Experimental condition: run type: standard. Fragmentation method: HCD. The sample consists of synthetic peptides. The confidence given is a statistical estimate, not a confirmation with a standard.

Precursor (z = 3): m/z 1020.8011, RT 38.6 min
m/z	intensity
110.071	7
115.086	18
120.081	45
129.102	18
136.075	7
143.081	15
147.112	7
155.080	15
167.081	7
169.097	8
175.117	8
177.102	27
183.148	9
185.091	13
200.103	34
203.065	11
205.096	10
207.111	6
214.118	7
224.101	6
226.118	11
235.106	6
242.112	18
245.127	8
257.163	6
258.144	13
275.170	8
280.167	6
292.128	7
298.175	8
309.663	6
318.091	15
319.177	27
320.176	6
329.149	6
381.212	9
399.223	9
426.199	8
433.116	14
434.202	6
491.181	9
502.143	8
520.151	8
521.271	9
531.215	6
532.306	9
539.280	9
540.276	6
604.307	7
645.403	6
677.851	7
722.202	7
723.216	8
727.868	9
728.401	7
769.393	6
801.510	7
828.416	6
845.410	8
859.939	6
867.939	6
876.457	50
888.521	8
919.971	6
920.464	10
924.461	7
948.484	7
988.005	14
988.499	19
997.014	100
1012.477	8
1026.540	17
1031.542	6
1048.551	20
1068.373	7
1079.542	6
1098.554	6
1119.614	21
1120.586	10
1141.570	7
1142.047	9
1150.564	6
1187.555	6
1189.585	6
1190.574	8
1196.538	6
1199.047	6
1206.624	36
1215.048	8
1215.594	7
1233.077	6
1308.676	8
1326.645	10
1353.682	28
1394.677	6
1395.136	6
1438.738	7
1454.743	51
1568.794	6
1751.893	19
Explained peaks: 115.086 [a2+], 120.081 [Imm-F], 129.102 [y1-H2O+], 143.081 [b2+], 147.112 [y1+], 155.080 [int. PG], 167.081 [int. SP-H2O], 177.102 [int. GF-CO], 185.091 [int. SP], 200.103 [b3+], 203.065 [int. SD], 205.096 [int. GF], 207.111 [int. FS-CO], 224.101 [int. PGS-H2O], 235.106 [int. FS], 242.112 [int. PGS], 258.144 [y2-NH3+], 275.170 [y2+], 280.167 [int. PSI-H2O], 292.128 [int. GFS], 298.175 [int. PSI], 318.091 [int. SDD], 399.223 [int. PSIT], 426.199 [int. PGSPS], 433.116 [int. SDDD], 434.202 [b5+], 531.215 [b6-H2O+], 532.306 [y5+], 539.280 [int. PGSPSI], 727.868 [y13++], 867.939 [y16-NH3++], 876.457 [y16++], 888.521 [y8+], 919.971 [y17++], 948.484 [y18++], 988.005 [y19-H2O++], 988.499 [y19-NH3++], 997.014 [y19++], 1048.551 [y9+], 1068.373 [b11+], 1189.585 [y11-NH3+], 1206.624 [y11+], 1353.682 [y12+], 1454.743 [y13+], 1751.893 [y16+]
Proposed peptide: AAGFSDDDSSDPGSPSITFSAC(+57.02)SRIGSLQK
Posterior probability: 99%
Alternatives: none found
Modified residues: carbamidomethylation on C22
Theoretical neutral mass: 3059.3778 Da
Precursor mass error: +1.2 ppm
Matched intensity: 63%
Bonds covered: 15 of 29
Observed mass: 3059.381 Da
Order taken from the database: F4-S5, D6-D11, P15-I17, S20-A21, S23-I25, G26-L28